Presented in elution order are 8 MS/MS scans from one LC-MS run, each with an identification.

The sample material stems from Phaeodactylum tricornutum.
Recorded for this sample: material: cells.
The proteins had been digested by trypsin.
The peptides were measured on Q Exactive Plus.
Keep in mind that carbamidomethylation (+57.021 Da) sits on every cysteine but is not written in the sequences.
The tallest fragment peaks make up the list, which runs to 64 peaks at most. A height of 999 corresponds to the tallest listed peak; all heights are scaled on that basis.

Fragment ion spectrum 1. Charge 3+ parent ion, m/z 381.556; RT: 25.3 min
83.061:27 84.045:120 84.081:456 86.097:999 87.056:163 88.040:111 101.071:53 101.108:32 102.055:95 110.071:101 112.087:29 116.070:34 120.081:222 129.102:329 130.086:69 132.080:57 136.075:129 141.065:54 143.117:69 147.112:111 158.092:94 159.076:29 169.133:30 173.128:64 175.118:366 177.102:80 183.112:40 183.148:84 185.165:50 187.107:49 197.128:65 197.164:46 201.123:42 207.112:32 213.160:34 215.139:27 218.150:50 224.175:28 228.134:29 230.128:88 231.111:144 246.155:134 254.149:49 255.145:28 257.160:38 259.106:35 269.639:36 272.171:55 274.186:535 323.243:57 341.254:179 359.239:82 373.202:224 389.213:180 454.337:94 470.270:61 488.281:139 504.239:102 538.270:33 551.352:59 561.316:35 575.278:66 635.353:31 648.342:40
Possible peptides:
1) KLVLNADDVR | 99%
Monoisotopic mass: 1141.6455 Da
Matched intensity: 53%
Precursor neutral mass: 1141.646 Da
Ions assigned: 84.081 K-NH3 immonium, 86.097 L/I immonium, 87.056 N immonium, 88.040 D immonium, 101.108 a1, 112.087 R-NH3 immonium, 158.092 y1-NH3, 175.118 y1, 185.165 LV-CO internal, 213.160 LV internal, 224.175 b2-H2O, 228.134 LN internal, 257.160 y2-NH3, 274.186 y2, 323.243 b3-H2O, 341.254 b3, 389.213 y3, 454.337 b4, 504.239 y4, 551.352 b5-NH3, 575.278 y5

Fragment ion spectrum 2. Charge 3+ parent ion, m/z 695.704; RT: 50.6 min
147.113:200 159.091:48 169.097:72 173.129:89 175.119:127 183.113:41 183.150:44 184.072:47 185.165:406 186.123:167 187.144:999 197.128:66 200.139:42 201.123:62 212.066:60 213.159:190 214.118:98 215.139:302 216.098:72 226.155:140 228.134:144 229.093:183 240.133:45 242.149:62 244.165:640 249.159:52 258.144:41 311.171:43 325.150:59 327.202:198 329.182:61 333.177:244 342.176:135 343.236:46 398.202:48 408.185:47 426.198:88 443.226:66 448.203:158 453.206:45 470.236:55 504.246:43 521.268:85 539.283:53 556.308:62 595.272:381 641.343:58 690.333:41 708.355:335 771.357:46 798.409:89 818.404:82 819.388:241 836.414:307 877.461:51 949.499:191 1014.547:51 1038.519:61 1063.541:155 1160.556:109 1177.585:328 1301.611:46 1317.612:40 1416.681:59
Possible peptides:
1) VLNVNTYGPIHGCVAFVPK | 90%
Monoisotopic mass: 2084.0877 Da
Matched intensity: 23%
Precursor neutral mass: 2084.090 Da
Ions assigned: 147.113 y1, 185.165 a2, 213.159 b2, 226.155 y2-H2O, 244.165 y2, 327.202 b3, 343.236 y3, 641.343 y12 2+, 798.409 b15 2+, 877.461 y8

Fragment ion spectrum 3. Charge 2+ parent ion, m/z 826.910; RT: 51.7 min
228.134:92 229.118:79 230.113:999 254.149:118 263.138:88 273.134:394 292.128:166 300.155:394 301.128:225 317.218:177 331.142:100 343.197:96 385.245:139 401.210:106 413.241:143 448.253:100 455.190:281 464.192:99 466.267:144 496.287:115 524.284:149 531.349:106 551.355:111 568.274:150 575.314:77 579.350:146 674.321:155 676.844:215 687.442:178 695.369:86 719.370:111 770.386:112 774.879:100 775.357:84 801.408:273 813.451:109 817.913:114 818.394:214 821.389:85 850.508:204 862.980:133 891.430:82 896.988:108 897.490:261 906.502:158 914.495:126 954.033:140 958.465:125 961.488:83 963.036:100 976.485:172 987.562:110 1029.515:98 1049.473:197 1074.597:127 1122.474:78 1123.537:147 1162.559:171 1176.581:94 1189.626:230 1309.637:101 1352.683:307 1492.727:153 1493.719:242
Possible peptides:
1) NWYDSHYGVTIGLK | 99%
Monoisotopic mass: 1651.7995 Da
Matched intensity: 28%
Precursor neutral mass: 1651.805 Da
Ions assigned: 273.134 a2, 301.128 b2, 317.218 y3, 385.245 TIGL internal, 464.192 b3, 531.349 y5, 676.844 y12 2+, 687.442 y7, 817.913 parent-H2O 2+, 818.394 parent-NH3 2+, 850.508 y8, 987.562 y9, 1074.597 y10, 1122.474 b9, 1189.626 y11, 1352.683 y12

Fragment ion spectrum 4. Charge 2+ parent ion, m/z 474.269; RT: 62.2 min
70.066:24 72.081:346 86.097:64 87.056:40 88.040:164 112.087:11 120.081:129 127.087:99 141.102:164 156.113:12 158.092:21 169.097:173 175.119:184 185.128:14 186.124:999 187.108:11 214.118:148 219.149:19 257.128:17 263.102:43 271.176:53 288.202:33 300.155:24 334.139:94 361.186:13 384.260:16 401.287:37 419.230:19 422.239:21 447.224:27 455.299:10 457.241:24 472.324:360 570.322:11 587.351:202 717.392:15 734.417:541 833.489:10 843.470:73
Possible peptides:
1) NVFDALLR | 99%
Monoisotopic mass: 946.5236 Da
Matched intensity: 85%
Precursor neutral mass: 946.523 Da
Ions assigned: 72.081 V immonium, 86.097 L/I immonium, 87.056 a1, 88.040 D immonium, 112.087 R-NH3 immonium, 120.081 F immonium, 158.092 y1-NH3, 175.119 y1, 185.128 AL internal, 186.124 a2, 214.118 b2, 263.102 FD internal, 271.176 y2-NH3, 288.202 y2, 300.155 DAL internal, 334.139 FDA internal, 361.186 b3, 384.260 y3-NH3, 401.287 y3, 447.224 FDAL internal, 455.299 y4-NH3, 472.324 y4, 570.322 y5-NH3, 587.351 y5, 717.392 y6-NH3, 734.417 y6, 833.489 y7

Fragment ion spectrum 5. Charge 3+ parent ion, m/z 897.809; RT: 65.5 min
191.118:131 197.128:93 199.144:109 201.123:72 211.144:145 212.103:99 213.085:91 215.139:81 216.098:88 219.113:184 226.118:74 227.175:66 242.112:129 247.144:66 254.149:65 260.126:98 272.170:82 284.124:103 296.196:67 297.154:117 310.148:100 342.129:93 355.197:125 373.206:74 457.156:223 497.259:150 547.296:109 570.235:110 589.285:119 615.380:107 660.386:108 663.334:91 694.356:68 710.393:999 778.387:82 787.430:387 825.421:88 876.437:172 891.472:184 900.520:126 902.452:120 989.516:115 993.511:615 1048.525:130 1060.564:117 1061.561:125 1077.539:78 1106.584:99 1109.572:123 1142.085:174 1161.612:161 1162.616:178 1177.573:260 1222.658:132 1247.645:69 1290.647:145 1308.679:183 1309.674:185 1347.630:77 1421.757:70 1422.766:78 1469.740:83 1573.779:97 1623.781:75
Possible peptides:
1) VVPIPQALHLCVEELPADPNGGLPR | 90%
Monoisotopic mass: 2690.4214 Da
Matched intensity: 32%
Precursor neutral mass: 2690.405 Da
Ions assigned: 199.144 b2, 272.170 y2, 284.124 PAD internal, 296.196 b3, 297.154 PQA internal, 497.259 y10 2+, 547.296 PQALH internal, 660.386 PQALHL internal, 710.393 y7, 825.421 y8, 993.511 y10, 1106.584 y11, 1142.085 y21 2+, 1623.781 y15

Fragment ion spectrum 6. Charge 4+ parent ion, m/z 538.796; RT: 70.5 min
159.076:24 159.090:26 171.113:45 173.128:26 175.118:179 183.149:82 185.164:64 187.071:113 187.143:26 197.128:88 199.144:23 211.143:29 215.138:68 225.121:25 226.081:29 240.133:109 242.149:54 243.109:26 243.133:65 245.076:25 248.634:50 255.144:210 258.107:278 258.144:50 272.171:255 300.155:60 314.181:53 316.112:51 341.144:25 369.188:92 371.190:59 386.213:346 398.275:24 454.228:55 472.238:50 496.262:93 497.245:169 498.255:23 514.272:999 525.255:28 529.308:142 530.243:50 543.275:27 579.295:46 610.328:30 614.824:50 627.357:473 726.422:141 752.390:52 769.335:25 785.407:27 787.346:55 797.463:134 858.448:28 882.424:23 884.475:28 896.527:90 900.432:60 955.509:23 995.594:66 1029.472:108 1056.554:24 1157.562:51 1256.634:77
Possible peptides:
1) AGELTADEIEKVVAVIQNPR | 99%
Monoisotopic mass: 2151.1535 Da
Matched intensity: 86%
Precursor neutral mass: 2151.155 Da
Ions assigned: 159.076 GE-CO internal, 171.113 VA internal, 175.118 y1, 187.071 GE internal, 187.143 LT-CO internal, 197.128 LT-H2O internal, 199.144 VV internal, 215.138 LT internal, 225.121 EL-H2O internal, 240.133 EK-H2O internal, 242.149 IQ internal, 243.109 QN internal, 243.133 EL internal, 245.076 DE internal, 255.144 y2-NH3, 258.107 b3, 258.144 EK internal, 272.171 y2, 300.155 GEL internal, 314.181 y5 2+, 316.112 ADE internal, 369.188 y3-NH3, 371.190 b4, 386.213 y3, 398.275 KVVA internal, 454.228 b5-H2O, 472.238 b5, 496.262 y4-H2O, 497.245 y4-NH3, 514.272 y4, 543.275 b6, 610.328 y5-NH3, 627.357 y5, 726.422 y6, 769.335 b8-H2O, 787.346 b8, 797.463 y7, 882.424 b9-H2O, 896.527 y8, 900.432 b9, 995.594 y9, 1029.472 b10, 1157.562 b11, 1256.634 b12

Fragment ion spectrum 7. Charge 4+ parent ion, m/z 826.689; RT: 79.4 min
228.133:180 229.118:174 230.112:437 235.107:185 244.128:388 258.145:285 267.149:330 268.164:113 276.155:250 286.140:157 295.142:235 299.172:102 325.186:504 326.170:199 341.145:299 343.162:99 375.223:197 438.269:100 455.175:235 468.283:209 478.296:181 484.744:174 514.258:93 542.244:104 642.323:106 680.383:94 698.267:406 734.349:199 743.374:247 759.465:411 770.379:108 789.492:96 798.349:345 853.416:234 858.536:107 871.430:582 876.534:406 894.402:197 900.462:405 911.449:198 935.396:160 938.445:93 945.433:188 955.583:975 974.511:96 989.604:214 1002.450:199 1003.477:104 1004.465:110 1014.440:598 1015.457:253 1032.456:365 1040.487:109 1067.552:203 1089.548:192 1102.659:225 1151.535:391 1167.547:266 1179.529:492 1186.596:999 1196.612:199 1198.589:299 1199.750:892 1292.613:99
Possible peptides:
1) TAGPPYGVQPVQIPVPQDGANDFPVSLAIVEK | 90%
Monoisotopic mass: 3302.7187 Da
Matched intensity: 35%
Precursor neutral mass: 3302.727 Da
Ions assigned: 230.112 b3, 258.145 y2-H2O, 276.155 y2, 325.186 VQP internal, 341.145 PQD internal, 375.223 y3, 438.269 PVQI internal, 468.283 PVSLA internal, 478.296 y9 2+, 642.323 PPYGVQ internal, 743.374 b8, 759.465 y7, 853.416 b9-H2O, 858.536 y8, 871.430 b9, 900.462 y17 2+, 955.583 y9, 1067.552 b11, 1102.659 y10

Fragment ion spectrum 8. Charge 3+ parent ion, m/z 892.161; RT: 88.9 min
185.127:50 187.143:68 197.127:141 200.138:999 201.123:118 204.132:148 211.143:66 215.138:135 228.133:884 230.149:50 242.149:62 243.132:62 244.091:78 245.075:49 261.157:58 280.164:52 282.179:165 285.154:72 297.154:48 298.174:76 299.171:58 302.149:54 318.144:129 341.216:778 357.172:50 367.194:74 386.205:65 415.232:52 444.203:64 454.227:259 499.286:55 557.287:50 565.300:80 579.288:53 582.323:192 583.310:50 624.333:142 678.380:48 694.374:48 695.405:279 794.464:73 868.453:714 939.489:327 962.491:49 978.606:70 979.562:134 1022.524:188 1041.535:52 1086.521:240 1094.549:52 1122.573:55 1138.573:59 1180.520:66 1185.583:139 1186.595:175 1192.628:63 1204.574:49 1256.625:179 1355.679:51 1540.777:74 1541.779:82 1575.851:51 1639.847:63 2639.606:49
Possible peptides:
1) NLIPVTLGNIVGGAVAVM[Oxidation]APFGLSYGK | 99%
Monoisotopic mass: 2673.4564 Da
Matched intensity: 78%
Precursor neutral mass: 2673.461 Da
Ions assigned: 187.143 TL-CO internal, 197.127 PV internal, 200.138 a2, 201.123 VT internal, 204.132 y2, 211.143 IP internal, 215.138 TL internal, 228.133 b2, 242.149 AVA internal, 280.164 PVT-H2O internal, 285.154 LGN internal, 298.174 PVT internal, 299.171 GAVA internal, 302.149 PFG internal, 318.144 AVM[Oxidation] internal, 341.216 b3, 367.194 y3, 386.205 y7 2+, 415.232 PFGL internal, 454.227 y4, 582.323 PVTLGN internal, 624.333 y6, 868.453 y8, 939.489 y9, 962.491 y20 2+, 1022.524 y10-CH4SO, 1086.521 y10, 1185.583 y11, 1186.595 y11 M+1, 1192.628 y12-CH4SO, 1256.625 y12, 1355.679 y13, 1540.777 y16, 1541.779 y16 M+1, 1575.851 y17-CH4SO, 1639.847 y17